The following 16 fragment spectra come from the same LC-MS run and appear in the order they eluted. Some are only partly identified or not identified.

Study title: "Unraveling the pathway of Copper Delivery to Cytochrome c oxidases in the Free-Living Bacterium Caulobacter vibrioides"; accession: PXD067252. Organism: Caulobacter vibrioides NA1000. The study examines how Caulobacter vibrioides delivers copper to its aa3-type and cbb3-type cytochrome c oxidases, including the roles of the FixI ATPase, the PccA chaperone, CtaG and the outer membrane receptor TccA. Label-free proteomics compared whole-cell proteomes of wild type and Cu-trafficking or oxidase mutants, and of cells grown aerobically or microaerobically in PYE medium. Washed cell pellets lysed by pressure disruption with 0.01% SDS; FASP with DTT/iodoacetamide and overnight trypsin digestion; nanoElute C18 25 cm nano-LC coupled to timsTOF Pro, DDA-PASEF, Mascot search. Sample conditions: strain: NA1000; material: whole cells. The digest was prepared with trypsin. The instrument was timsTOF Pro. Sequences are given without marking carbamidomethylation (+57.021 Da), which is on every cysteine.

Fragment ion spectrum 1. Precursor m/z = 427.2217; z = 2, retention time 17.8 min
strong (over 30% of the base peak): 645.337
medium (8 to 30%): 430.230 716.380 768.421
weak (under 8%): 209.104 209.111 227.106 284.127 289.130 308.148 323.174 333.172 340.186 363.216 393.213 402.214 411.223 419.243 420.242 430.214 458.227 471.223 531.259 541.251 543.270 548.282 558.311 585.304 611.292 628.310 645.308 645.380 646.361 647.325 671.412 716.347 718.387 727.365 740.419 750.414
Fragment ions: 419.243 is y3 +LMR; 645.337 is y5 +PE; 323.174 is y5 2+; 716.380 is y6 +A; 209.104 is b2 +HA; 548.282 is b5 +PEL; 289.130 is y2-NH3; 402.214 is y3-NH3; 531.259 is y4-NH3; 628.310 is y5-NH3; 340.186 is int PEL; 411.223 is int APEL
Hits:
  HAPELMR - 95%
Modifications: none; Molecular formula: C36H60N12O10S; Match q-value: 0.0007

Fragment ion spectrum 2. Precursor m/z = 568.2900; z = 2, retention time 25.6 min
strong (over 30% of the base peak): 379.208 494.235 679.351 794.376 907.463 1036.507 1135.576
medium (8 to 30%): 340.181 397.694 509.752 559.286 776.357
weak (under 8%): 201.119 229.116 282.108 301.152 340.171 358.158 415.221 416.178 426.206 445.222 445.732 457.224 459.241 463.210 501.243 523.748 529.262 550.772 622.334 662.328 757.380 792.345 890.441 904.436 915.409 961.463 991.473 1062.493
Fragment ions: 379.208 is y3 +FGR; 494.235 is y4 +D; 622.334 is y5 +K; 679.351 is y6 +G; 340.181 is y6 2+; 794.376 is y7 +D; 397.694 is y7 2+; 907.463 is y8 +L; 1036.507 is y9 +E; 229.116 is b2 +VE; 457.224 is b4 +LD; 757.380 is b7 +GKD; 904.436 is b8 +F; 961.463 is b9 +G; 662.328 is y6-NH3; 776.357 is y7-H2O; 890.441 is y8-NH3; 445.222 is y8-H2O 2+; 509.752 is y9-H2O 2+; 559.286 is p-H2O 2+; 1135.576 is p; 301.152 is int DGK; 358.158 is int ELD; 416.178 is int DGKD
Hits:
  VELDGKDFGR - 99%
Modifications: none; Molecular formula: C49H78N14O17; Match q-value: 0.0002

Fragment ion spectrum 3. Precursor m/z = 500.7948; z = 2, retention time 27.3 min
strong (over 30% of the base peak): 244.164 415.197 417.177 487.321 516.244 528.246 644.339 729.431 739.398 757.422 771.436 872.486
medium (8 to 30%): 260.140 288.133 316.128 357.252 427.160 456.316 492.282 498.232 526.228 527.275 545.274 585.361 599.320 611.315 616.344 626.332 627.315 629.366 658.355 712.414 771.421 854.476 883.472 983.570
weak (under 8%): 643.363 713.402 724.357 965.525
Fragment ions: 244.164 is y2 +PK; 357.252 is y3 +L; 456.316 is y4 +V; 585.361 is y5 +E; 771.436 is y6 +W; 872.486 is y7 +T; 545.274 is b4; 644.339 is b5 +V; 757.422 is b6 +L; 854.476 is b7 +P; 528.246 is b4-NH3; 626.332 is b5-H2O; 627.315 is b5-NH3; 616.344 is a5; 729.431 is a6; 492.282 is p-NH3 2+; 260.140 is int TW-CO; 288.133 is int TW; 316.128 is int WE; 415.197 is int WEV; 417.177 is int TWE; 516.244 is int TWEV
Hits:
  KTWEVLPK - 99%
Modifications: none; Molecular formula: C48H77N11O12; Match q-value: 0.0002

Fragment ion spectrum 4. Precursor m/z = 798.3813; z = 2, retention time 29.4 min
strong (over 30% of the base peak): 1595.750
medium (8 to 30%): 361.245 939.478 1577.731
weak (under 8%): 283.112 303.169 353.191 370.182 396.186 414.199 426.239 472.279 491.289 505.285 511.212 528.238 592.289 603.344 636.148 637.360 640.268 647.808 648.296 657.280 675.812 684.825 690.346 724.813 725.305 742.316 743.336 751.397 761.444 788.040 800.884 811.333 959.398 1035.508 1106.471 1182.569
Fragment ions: 361.245 is y3 +LTK; 637.360 is y5 +FE; 751.397 is y6 +N; 939.478 is y8 +ST; 1182.569 is y10 +NE; 414.199 is b4; 528.238 is b5 +N; 657.280 is b6 +E; 959.398 is b9 +STN; 1106.471 is b10 +F; 472.279 is y4-H2O; 675.812 is y12-NH3 2+; 396.186 is b4-H2O; 511.212 is b5-NH3; 640.268 is b6-NH3; 1595.750 is p
Hits:
  LN[Deamidated]GQNESTNFELTK - 85%
  LNGQ[Deamidated]NESTNFELTK - 10%
Localization is not certain.
Modifications: deamidation on N2; Molecular formula: C67H106N18O27; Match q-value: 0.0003

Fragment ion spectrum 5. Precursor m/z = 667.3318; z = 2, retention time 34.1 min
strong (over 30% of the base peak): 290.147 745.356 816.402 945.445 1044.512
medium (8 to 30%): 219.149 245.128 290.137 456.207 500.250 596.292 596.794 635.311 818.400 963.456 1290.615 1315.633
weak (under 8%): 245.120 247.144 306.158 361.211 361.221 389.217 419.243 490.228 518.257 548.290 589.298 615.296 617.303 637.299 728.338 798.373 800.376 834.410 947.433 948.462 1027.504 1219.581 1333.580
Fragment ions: 306.158 is y2 +MR; 419.243 is y3 +L; 548.290 is y4 +E; 617.303 is y5 +S[Dehydrated]; 745.356 is y6 +Q; 816.402 is y7 +A; 945.445 is y8 +E; 1044.512 is y9 +V; 596.292 is y10 2+ +F; 290.147 is b3 +AAF; 389.217 is b4 +V; 518.257 is b5 +E; 589.298 is b6 +A; 728.338 is y6-NH3; 1027.504 is y9-NH3; 500.250 is b5-H2O; 361.221 is a4; 219.149 is int FV-CO; 247.144 is int FV; 596.794 is y10 2+ M+1
Hits:
  AAFVEAQS[Dehydrated]ELMR - 70%
  AAFVEAQSE[Dehydrated]LMR - 5%
Localization is not certain.

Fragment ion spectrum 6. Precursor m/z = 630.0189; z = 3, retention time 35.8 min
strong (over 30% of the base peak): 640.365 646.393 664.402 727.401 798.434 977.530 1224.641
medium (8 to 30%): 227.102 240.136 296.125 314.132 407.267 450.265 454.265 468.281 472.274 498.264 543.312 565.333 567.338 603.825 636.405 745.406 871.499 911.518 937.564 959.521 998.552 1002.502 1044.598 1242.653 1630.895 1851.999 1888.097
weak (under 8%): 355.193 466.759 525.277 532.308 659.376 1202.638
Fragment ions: 472.274 is y4; 543.312 is y5 +A; 640.365 is y6 +P; 727.401 is y7 +S; 798.434 is y8 +A; 911.518 is y9 +I; 998.552 is y10 +S; 1224.641 is y12 +PE; 1630.895 is y16; 355.193 is b3 +EKP; 468.281 is b4 +L; 565.333 is b5 +P; 664.402 is b6 +V; 977.530 is b9 +PES; 454.265 is y4-H2O; 603.825 is y12-H2O 2+; 240.136 is b2-H2O; 450.265 is b4-H2O; 646.393 is b6-H2O; 959.521 is b9-H2O; 636.405 is a6; 227.102 is int PE; 296.125 is int PES-H2O; 314.132 is int PES; 407.267 is int PLPV
Hits:
  EKPLPVPESIASPALT[Dehydrated]EK - 55%
  EKPLPVPESIASPALTE[Dehydrated]K - 30%
Localization is not certain.

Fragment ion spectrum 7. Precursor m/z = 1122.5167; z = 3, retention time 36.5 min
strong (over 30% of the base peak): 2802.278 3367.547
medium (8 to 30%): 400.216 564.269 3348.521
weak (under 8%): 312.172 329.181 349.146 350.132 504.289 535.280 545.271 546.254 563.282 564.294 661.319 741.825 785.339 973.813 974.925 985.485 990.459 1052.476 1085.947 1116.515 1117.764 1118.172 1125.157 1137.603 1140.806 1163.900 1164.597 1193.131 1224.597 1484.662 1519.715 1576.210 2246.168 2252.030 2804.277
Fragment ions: 741.825 is y13 2+; 785.339 is y14 2+ +S; 1576.210 is y29 2+; 329.181 is b3 +TLN; 400.216 is b4 +A; 563.282 is b5 +Y; 545.271 is b5-H2O; 546.254 is b5-NH3; 1116.515 is p-H2O 3+
Hits:
  TLNAYPQTTIDVVGHADSSGPDDYN[Deamidated]QTLSER - 25%
  TLNAYPQTTIDVVGHADSSGPDDYNQ[Deamidated]TLSER - 15%
  TLNAYPQ[Deamidated]TTIDVVGHADSSGPDDYNQTLSER - 5%
Localization is not certain.

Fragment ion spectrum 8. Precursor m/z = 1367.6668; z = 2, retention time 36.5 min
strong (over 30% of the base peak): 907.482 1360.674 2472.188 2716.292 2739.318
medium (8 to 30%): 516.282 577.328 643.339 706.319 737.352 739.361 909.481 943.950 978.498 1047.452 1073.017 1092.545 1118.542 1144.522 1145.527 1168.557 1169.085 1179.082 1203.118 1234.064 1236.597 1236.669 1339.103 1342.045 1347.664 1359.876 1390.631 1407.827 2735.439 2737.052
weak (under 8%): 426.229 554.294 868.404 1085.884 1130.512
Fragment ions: 577.328 is y5; 737.352 is y6 +C; 978.498 is y9 +AGI; 1092.545 is y10 +N; 643.339 is b7; 1144.522 is b11; 1073.017 is y20-H2O 2+; 554.294 is b6-H2O; 739.361 is b8-H2O; 868.404 is b9-NH3; 1145.527 is b11 M+1
Hits:
  VTAQTAANQCVNGDVLNAGICSTITR - 90%
Modifications: only the fixed ones; Molecular formula: C110H188N36O41S2; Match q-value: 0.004

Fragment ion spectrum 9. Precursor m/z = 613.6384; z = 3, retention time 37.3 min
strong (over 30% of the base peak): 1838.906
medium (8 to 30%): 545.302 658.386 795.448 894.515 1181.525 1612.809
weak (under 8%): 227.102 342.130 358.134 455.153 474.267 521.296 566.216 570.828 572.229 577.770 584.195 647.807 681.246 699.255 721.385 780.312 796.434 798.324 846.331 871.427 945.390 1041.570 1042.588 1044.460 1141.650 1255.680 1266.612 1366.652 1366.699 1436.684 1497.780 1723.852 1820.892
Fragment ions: 474.267 is y4; 545.302 is y5 +A; 658.386 is y6 +I; 795.448 is y7 +H; 894.515 is y8 +V; 1041.570 is y9 +F; 521.296 is y9 2+; 570.828 is y10 2+ +V; 1255.680 is y11 +D; 1497.780 is y14 +GGQ; 1612.809 is y15 +D; 871.427 is y16 2+ +E; 227.102 is b2 +PE; 342.130 is b3 +D; 699.255 is b7; 798.324 is b8 +V; 945.390 is b9 +F; 1044.460 is b10 +V; 1181.525 is b11 +H; 647.807 is b12 2+ +I; 1436.684 is b14 +AA; 1366.699 is y12-NH3; 1723.852 is y16-H2O; 566.216 is b6-H2O; 681.246 is b7-H2O; 780.312 is b8-H2O; 1838.906 is p; 358.134 is int DGGQ
Hits:
  PEDGGQDVFVHIAAVER - 99%
Modifications: none; Molecular formula: C80H123N23O27; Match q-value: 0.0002

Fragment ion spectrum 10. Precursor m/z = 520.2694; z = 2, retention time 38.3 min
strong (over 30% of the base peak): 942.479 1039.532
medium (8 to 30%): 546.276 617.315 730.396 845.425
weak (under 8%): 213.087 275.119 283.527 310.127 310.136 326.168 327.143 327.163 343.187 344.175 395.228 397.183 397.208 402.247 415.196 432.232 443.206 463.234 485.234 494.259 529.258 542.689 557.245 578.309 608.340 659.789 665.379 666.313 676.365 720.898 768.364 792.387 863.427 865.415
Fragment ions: 432.232 is y3 +AWR; 546.276 is y4 +N; 617.315 is y5 +A; 730.396 is y6 +L; 845.425 is y7 +D; 942.479 is y8 +P; 310.136 is b3 +PPD; 494.259 is b5 +LA; 865.415 is b8 +NAW; 343.187 is y2-H2O; 344.175 is y2-NH3; 529.258 is y4-NH3; 463.234 is y8-NH3 2+; 1039.532 is p; 213.087 is int PD; 326.168 is int PDL; 397.208 is int PDLA
Hits:
  PPDLANAWR - 99%
Modifications: none; Molecular formula: C47H70N14O13; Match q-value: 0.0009

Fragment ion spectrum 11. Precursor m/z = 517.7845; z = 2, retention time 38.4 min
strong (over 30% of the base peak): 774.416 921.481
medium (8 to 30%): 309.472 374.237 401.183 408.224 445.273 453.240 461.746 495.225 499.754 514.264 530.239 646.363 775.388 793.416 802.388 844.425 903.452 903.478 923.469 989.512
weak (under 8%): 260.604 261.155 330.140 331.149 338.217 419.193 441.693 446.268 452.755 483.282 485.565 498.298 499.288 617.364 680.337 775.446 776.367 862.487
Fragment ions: 374.237 is y3 +LNK; 445.273 is y4 +A; 921.481 is y8; 261.155 is b2 +IF; 774.416 is b7; 499.288 is y5-NH3; 646.363 is y6-NH3; 903.478 is y8-H2O; 330.140 is int E[Dehydrated]FA
Hits:
  IFE[Dehydrated]FAALNK - 75%

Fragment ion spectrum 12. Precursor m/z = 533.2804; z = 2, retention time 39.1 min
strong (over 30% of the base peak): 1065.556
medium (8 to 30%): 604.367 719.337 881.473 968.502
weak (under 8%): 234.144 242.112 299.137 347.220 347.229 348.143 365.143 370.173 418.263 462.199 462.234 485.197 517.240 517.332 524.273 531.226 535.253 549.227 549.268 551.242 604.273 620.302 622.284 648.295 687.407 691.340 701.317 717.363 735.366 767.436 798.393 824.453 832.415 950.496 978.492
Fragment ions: 234.144 is y2 +SK; 347.229 is y3 +I; 418.263 is y4 +A; 517.332 is y5 +V; 604.367 is y6 +S; 767.436 is y7 +Y; 824.453 is y8 +G; 881.473 is y9 +G; 968.502 is y10 +S; 242.112 is b3 +PSG; 299.137 is b4 +G; 462.199 is b5 +Y; 549.227 is b6 +S; 648.295 is b7 +V; 719.337 is b8 +A; 832.415 is b9 +I; 950.496 is y10-H2O; 531.226 is b6-H2O; 701.317 is b8-H2O; 620.302 is a7; 691.340 is a8; 524.273 is p-H2O 2+; 1065.556 is p; 365.143 is int SGGY
Hits:
  PSGGYSVAISK - 99%
Modifications: none; Molecular formula: C47H76N12O16; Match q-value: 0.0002

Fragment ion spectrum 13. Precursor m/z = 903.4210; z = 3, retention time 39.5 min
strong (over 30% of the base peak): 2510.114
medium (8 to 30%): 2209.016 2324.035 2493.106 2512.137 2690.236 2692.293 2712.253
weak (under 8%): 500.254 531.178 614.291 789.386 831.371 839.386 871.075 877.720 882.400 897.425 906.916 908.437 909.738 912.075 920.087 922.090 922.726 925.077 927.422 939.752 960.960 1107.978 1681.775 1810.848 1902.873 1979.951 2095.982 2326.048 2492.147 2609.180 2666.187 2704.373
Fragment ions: 789.386 is y7; 1681.775 is y14; 1979.951 is y18; 2209.016 is y20 +ND; 2324.035 is y21 +D; 2510.114 is y22 +W; 2609.180 is y23 +V; 500.254 is b4; 614.291 is b5 +N; 839.386 is b15 2+; 2492.147 is y22-H2O; 2493.106 is y22-NH3; 882.400 is b8-NH3; 1902.873 is b17-NH3; 897.425 is p-H2O 3+
Hits:
  VVWDNDGLGASYRDEEIPADLMDK - 90%
Modifications: none; Molecular formula: C117H178N30O42S; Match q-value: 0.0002

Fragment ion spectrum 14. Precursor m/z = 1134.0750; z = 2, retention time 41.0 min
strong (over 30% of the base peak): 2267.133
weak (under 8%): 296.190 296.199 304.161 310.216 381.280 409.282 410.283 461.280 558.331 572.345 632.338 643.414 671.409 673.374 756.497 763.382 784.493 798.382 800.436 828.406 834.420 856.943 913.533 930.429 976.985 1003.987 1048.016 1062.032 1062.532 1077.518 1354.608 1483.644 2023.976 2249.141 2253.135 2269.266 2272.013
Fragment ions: 304.161 is y2 +ER; 632.338 is y6; 763.382 is y7 +M; 834.420 is y8 +A; 1354.608 is y12; 1483.644 is y13 +E; 1077.518 is y19 2+; 310.216 is b3 +LPV; 409.282 is b4 +V; 572.345 is b5 +Y; 671.409 is b6 +V; 784.493 is b7 +I; 913.533 is b8 +E; 2267.133 is p
Hits:
  LPVVYVIEN[Deamidated]NQYAMGTAVER - 40%
  LPVVYVIENN[Deamidated]QYAMGTAVER - 40%
  LPVVYVIENNQ[Deamidated]YAMGTAVER - 20%
Localization is not certain.

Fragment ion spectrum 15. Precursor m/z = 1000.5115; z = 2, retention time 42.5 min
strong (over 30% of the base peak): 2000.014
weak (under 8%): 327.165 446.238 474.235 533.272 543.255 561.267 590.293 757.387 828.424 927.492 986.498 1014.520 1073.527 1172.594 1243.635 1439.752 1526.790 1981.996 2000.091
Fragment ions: 533.272 is y4; 590.293 is y5 +G; 986.498 is y9; 1073.527 is y10 +S; 1172.594 is y11 +V; 1243.635 is y12 +A; 1439.752 is y14 +PV; 1526.790 is y15 +S; 327.165 is b4; 474.235 is b5 +F; 561.267 is b6 +S; 757.387 is b8 +PV; 828.424 is b9 +A; 927.492 is b10 +V; 1014.520 is b11 +S; 543.255 is b6-H2O; 446.238 is a5; 2000.014 is p
Hits:
  PASAFSPVAVSPDALGEAWK - 90%
Modifications: none; Molecular formula: C92H138N22O28; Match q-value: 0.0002

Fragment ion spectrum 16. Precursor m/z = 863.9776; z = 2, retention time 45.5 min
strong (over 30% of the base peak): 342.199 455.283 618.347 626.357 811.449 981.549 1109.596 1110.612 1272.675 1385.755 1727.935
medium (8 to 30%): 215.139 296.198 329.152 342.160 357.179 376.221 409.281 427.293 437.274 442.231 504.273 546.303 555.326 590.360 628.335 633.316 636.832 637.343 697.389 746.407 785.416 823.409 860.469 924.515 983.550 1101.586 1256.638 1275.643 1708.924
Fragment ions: 329.152 is y3 +D[Dehydrated]GR; 442.231 is y4 +L; 555.326 is y5 +L; 626.357 is y6 +A; 697.389 is y7 +A; 811.449 is y8 +N; 924.515 is y9 +L; 981.549 is y10 +G; 1109.596 is y11 +Q; 1272.675 is y12 +Y; 636.832 is y12 2+; 1385.755 is y13 +I; 342.199 is b3 +ELV; 455.283 is b4 +I; 618.347 is b5 +Y; 746.407 is b6 +Q; 1101.586 is b10; 546.303 is y11-H2O 2+; 628.335 is y12-NH3 2+; 437.274 is b4-H2O; 785.416 is b7-H2O; 215.139 is a2; 376.221 is int VIY
Hits:
  ELVIYQGLNAALLD[Dehydrated]GR - 85%
Modifications: dehydration on D14; Molecular formula: C78H127N21O23; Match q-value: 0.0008